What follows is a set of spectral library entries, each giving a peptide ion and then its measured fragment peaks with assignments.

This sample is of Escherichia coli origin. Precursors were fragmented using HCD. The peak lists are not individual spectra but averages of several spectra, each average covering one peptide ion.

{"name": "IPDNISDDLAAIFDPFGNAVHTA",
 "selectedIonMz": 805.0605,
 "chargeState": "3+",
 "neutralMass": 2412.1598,
 "data": [[103.055,4],[110.071,19,"immonium H"],[120.081,90,"immonium F"],[129.102,4],[147.113,8],[157.134,18],[169.097,4],[185.092,4],[191.103,8,"y(2)+"],[211.143,4,"b(2)+"],[217.133,23,"internal PF-CO"],[228.134,3,"internal NI"],[233.165,10,"internal IF-CO"],[237.087,4],[237.135,4,"internal VH"],[239.114,9,"internal HT"],[245.129,8,"internal PF"],[258.145,24],[261.159,4,"internal IF"],[263.102,4,"internal FD"],[286.139,18],[297.156,8],[302.150,4,"internal PFG"],[310.149,28,"y(3)-H2O+"],[327.130,9,"internal PDN"],[328.161,45,"y(3)+"],[357.177,39],[362.183,3],[376.188,15,"internal IFD"],[409.220,9,"y(4)-H2O+"],[412.221,4,"a(4)+"],[412.707,7],[416.197,4,"internal PFGN"],[427.229,4,"y(4)+"],[440.213,21,"b(4)+"],[448.224,12,"y(9)-H2O++"],[457.230,55,"y(9)++"],[460.255,13],[470.203,6],[470.261,13],[479.235,3],[487.233,11,"internal PFGNA"],[492.237,11],[498.265,9,"y(5)+"],[514.743,4,"y(10)++"],[525.305,4,"a(5)+"],[527.757,31],[553.296,15,"b(5)+"],[569.273,8],[573.337,8],[583.342,3],[586.300,14,"internal PFGNAV"],[612.307,9,"y(6)+"],[626.304,4],[642.272,10,"internal PDNISD"],[651.321,7,"y(7)-H2O+"],[669.332,32,"y(7)+"],[670.444,7],[695.363,9],[722.261,4],[723.359,21],[740.283,3],[755.359,7,"b(7)+"],[757.297,10],[798.386,3,"y(8)-H2O+"],[816.400,18,"y(8)+"],[824.404,12],[838.378,4],[852.379,8,"b(8)-H2O+"],[853.362,4,"b(8)-NH3+"],[870.385,59,"b(8)+"],[876.479,3],[895.433,17,"y(9)-H2O+"],[897.579,4],[913.450,100,"y(9)+"],[923.408,9],[924.392,8],[941.423,14],[955.474,4,"a(9)+"],[965.455,4,"b(9)-H2O+"],[966.444,3,"b(9)-NH3+"],[967.452,4,"b(9)-NH3+ isotope"],[983.468,41,"b(9)+"],[995.431,12],[1010.471,4,"y(10)-H2O+"],[1012.461,26],[1026.619,7],[1028.474,29,"y(10)+"],[1037.477,7,"b(10)-NH3+"],[1054.503,38,"b(10)+"],[1107.520,3,"b(11)-H2O+"],[1108.511,8,"b(11)-NH3+"],[1125.540,61,"b(11)+"],[1132.581,4],[1139.703,11],[1157.520,4],[1176.543,12],[1238.623,8,"b(12)+"],[1288.634,3,"y(12)+"],[1323.820,3]]}
Confidence: almost certain, 99%

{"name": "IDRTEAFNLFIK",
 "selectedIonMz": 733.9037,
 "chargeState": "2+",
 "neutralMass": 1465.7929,
 "data": [[101.072,28],[102.056,10,"immonium E"],[104.053,13],[110.072,28],[115.087,9],[116.071,10],[120.081,100,"immonium F"],[129.103,48,"y(1)-H2O+"],[130.087,34,"y(1)-NH3+"],[136.076,39],[147.077,12],[147.113,64,"y(1)+"],[155.081,9],[169.098,6],[169.133,12],[171.113,7],[173.129,7],[175.119,14],[180.102,28],[183.150,24],[185.165,11],[187.108,19],[197.129,10],[199.108,9],[201.124,9,"a(2)+"],[203.103,18],[211.108,8,"b(2)-H2O+"],[211.144,25],[213.124,7],[213.160,6],[215.139,20],[216.098,11],[226.119,27],[227.103,8],[229.118,8,"b(2)+"],[229.155,16],[230.114,10],[231.097,7],[233.129,8],[243.135,7],[244.130,55],[244.165,9],[260.197,35,"y(2)+"],[261.125,16],[287.136,10],[297.157,9],[300.157,6],[312.192,11],[314.171,8],[315.169,6],[339.203,7],[341.183,20],[362.206,8],[365.222,7],[386.205,8],[401.204,9],[407.266,15,"y(3)+"],[411.192,11],[474.231,22,"b(8)++"],[522.365,6],[525.269,9],[530.774,13,"b(9)++"],[567.284,11],[581.319,8],[599.316,19],[619.848,10,"y(10)++"],[626.316,10],[628.381,14],[686.348,8,"b(6)+"],[702.369,11],[710.365,8],[725.387,8,"p-NH3++"],[727.446,6],[739.401,8],[740.404,9],[795.369,7],[833.412,11,"b(7)+"],[852.490,8,"y(7)+"],[853.485,8,"y(7)+ isotope"],[855.510,8],[938.493,9],[939.496,14],[940.483,10],[947.459,43,"b(8)+"],[949.479,6],[967.511,12],[968.511,16],[969.497,9],[971.513,8],[986.541,13],[1003.485,10],[1032.552,18,"a(9)+"],[1060.542,46,"b(9)+"],[1081.592,13],[1152.633,12],[1179.616,16,"a(10)+"],[1207.611,39,"b(10)+"],[1292.707,14,"a(11)+"],[1320.697,9,"b(11)+"],[1321.701,10,"b(11)+ isotope"]]}
Confidence: almost certain, 99%

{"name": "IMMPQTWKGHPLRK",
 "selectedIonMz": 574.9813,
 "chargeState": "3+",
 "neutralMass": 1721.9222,
 "data": [[120.081,7],[124.113,3],[129.103,33,"y(1)-H2O+"],[130.087,6,"y(1)-NH3+"],[136.076,8],[147.113,9,"y(1)+"],[169.134,50],[173.129,21],[175.120,13],[183.150,6],[187.090,4],[197.129,7],[198.124,4,"internal PQ-CO"],[199.109,5],[201.124,9],[217.119,19],[217.138,76,"a(2)+"],[226.120,17,"internal PQ"],[233.133,7],[235.094,4],[245.133,51,"b(2)+"],[261.128,7],[296.163,8],[303.215,4,"y(2)+"],[314.173,28],[327.168,9,"internal PQT"],[385.258,4],[392.170,7],[449.928,18,"y(11)+++"],[493.609,5,"y(12)+++"],[513.353,24,"y(4)+"],[542.794,8],[561.831,11,"y(9)++"],[579.339,4],[591.799,10],[600.786,12],[601.336,8],[605.797,15,"b(10)++"],[610.341,17],[616.855,4,"y(10)-H2O++"],[617.352,9,"y(10)-NH3++"],[625.862,8,"y(10)++"],[641.345,4,"internal PQTWK"],[650.413,6,"y(5)+"],[656.870,5],[665.384,9,"y(11)-H2O++"],[665.880,9,"y(11)-NH3++"],[674.389,100,"y(11)++"],[675.865,9],[705.855,13],[707.435,24,"y(6)+"],[730.903,6,"y(12)-H2O++"],[731.402,6,"y(12)-NH3++"],[739.909,45,"y(12)++"],[757.427,29],[805.430,17,"y(13)++"],[835.542,9],[1021.614,10,"y(8)+"],[1122.656,14,"y(9)+"],[1250.717,4,"y(10)+"],[1347.771,4,"y(11)+"]]}
Confidence: almost certain, 99%

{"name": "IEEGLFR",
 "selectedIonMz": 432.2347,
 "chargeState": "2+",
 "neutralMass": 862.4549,
 "data": [[102.055,15,"immonium E"],[104.053,4],[110.072,59],[112.087,6,"immonium R-NH3"],[113.071,3],[115.087,5],[116.071,4],[120.081,62,"immonium F"],[129.102,38],[130.087,20],[136.076,97],[143.118,11,"internal GL-CO"],[147.113,29],[155.082,5],[157.109,3,"y(1)-H2O+"],[157.134,3],[158.093,16,"y(1)-NH3+"],[166.061,4],[169.097,5],[169.134,7],[170.118,2],[171.113,6,"internal GL"],[175.119,61,"y(1)+"],[180.102,40],[183.113,5],[185.165,5],[187.072,9,"internal EG"],[187.108,7],[190.098,9],[195.088,18],[197.129,8],[199.181,6],[201.124,5],[204.135,5],[213.087,3],[215.139,69,"a(2)+"],[226.119,15],[231.098,4,"internal EE-CO"],[233.165,5,"internal LF-CO"],[235.144,37],[241.082,8,"internal EE-H2O"],[243.134,25,"b(2)+"],[244.129,12],[246.181,14],[251.150,13],[254.150,3],[258.145,12],[259.093,4,"internal EE"],[261.158,12,"internal LF"],[262.156,4,"internal LF isotope"],[263.139,6],[273.135,11],[290.162,8],[298.103,6,"internal EEG-H2O"],[300.156,9,"internal EGL"],[301.130,11],[305.161,35,"y(2)-NH3+"],[308.172,52],[316.114,10,"internal EEG"],[322.187,19,"y(2)+"],[361.027,5],[383.193,6],[395.204,9],[401.205,5],[418.245,5,"y(3)-NH3+"],[423.199,15],[430.191,7],[435.272,5,"y(3)+"],[475.267,6,"y(4)-NH3+"],[492.293,60,"y(4)+"],[602.390,11],[603.324,15,"y(5)-H2O+"],[604.315,7,"y(5)-NH3+"],[621.336,100,"y(5)+"],[685.426,14],[732.367,17,"y(6)-H2O+"],[733.353,8,"y(6)-NH3+"],[750.378,92,"y(6)+"]]}
Confidence: almost certain, 99%